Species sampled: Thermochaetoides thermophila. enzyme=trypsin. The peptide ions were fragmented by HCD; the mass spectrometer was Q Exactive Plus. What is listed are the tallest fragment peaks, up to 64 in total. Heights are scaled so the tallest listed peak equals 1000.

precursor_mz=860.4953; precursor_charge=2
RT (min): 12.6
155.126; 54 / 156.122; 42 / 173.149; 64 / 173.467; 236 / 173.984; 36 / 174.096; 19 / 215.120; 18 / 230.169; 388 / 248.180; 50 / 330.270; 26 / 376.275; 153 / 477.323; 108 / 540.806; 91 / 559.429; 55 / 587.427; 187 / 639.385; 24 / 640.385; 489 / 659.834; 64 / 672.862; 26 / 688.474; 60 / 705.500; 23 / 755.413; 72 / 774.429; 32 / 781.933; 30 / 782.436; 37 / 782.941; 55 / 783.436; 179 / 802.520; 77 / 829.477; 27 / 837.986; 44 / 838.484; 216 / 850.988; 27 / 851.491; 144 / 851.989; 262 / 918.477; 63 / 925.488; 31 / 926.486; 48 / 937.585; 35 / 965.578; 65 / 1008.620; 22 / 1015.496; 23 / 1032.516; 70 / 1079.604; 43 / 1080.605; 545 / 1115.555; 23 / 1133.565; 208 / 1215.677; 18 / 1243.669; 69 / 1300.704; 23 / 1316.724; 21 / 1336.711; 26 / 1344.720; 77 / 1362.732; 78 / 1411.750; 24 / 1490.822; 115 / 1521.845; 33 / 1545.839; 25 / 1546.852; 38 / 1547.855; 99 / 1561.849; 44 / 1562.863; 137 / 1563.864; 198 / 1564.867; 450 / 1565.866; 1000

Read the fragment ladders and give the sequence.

Taking the precursor at m/z 860.4953 with its charge of 2+, we get a neutral mass of 1718.976 Da.

y series from the C-terminal end, starting value H2O + H+ (19.018):
y1 376.275: +357.257 = K(+229.16)
y2 477.323: +101.048 = T
y3 640.385: +163.062 = Y
y4 755.413: +115.028 = D
y5 918.477: +163.064 = Y
y6 1032.516: +114.039 = N
y7 1133.565: +101.049 = T
Between the last y ion and the whole peptide (MH+): 586.42 = K(+229.16) with the terminal +229.16

b series, N-terminal end first, starting from the mass of a proton (1.007):
b1 587.427: +586.420 = K(+229.16) with the terminal +229.16
b2 688.474: +101.047 = T
b3 802.520: +114.046 = N
b4 965.578: +163.058 = Y
b5 1080.605: +115.027 = D
b6 1243.669: +163.064 = Y
b7 1344.720: +101.051 = T
Last b -> MH+ - H2O (whole peptide): 357.25 = K(+229.16)

The peptide in the match is [TMT6plex]-K[TMT6plex]TNYDYTK[TMT6plex], at 1718.981 Da by calculation.

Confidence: secure
Peak annotations: 376.275 is y1 | 477.323 is y2 | 640.385 is y3 | 755.413 is y4 | 918.477 is y5 | 1032.516 is y6 | 1133.565 is y7 | 587.427 is b1 | 688.474 is b2 | 802.520 is b3 | 965.578 is b4 | 1080.605 is b5 | 540.806 is b5 2+ | 1243.669 is b6 | 1344.720 is b7 | 672.862 is b7 2+ | 1015.496 is y6-NH3 | 1115.555 is y7-H2O | 559.429 is a1 | 937.585 is a4 | 1215.677 is a6 | 1316.724 is a7 | 851.491 is p-H2O 2+ | 851.989 is p-NH3 2+ | 230.169 is cleaved tag